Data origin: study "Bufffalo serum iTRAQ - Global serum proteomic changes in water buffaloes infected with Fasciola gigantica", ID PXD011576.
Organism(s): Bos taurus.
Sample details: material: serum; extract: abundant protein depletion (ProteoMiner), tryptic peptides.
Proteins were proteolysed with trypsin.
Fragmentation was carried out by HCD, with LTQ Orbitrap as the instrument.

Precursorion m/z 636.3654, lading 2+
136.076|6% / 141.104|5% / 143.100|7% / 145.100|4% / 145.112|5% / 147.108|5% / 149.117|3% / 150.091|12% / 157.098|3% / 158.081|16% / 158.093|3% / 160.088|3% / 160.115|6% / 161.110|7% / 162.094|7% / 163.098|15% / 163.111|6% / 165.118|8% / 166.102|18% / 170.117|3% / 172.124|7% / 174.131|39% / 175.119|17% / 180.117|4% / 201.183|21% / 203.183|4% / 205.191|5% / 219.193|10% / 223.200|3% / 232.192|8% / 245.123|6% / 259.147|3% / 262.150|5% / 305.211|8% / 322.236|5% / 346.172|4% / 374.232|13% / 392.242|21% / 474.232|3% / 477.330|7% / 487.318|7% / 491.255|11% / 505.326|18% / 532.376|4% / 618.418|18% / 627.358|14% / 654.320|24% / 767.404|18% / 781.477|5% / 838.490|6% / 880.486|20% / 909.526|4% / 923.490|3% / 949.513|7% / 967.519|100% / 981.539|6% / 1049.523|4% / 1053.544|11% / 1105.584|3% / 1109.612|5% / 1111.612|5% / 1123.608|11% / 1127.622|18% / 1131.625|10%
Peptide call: [iTRAQ8plex]-SLIYGATSR
Confidence: firm
Elemental formula: C49[13C]7H94N15[15N]O17
Calculated monoisotopic mass: 1270.7188 Da
Identified fragments:
m/z 136.076: immonium Y
m/z 158.093: y1-NH3
m/z 175.119: y1
m/z 245.123: y2-NH3
m/z 262.150: y2
m/z 305.211: cleaved tag
m/z 346.172: y3-NH3
m/z 392.242: b1
m/z 474.232: y5-NH3
m/z 477.330: a2
m/z 487.318: b2-H2O
m/z 491.255: y5
m/z 505.326: b2
m/z 618.418: b3
m/z 627.358: prec-H2O++
m/z 654.320: y6
m/z 767.404: y7
m/z 781.477: b4
m/z 838.490: b5
m/z 880.486: y8
m/z 909.526: b6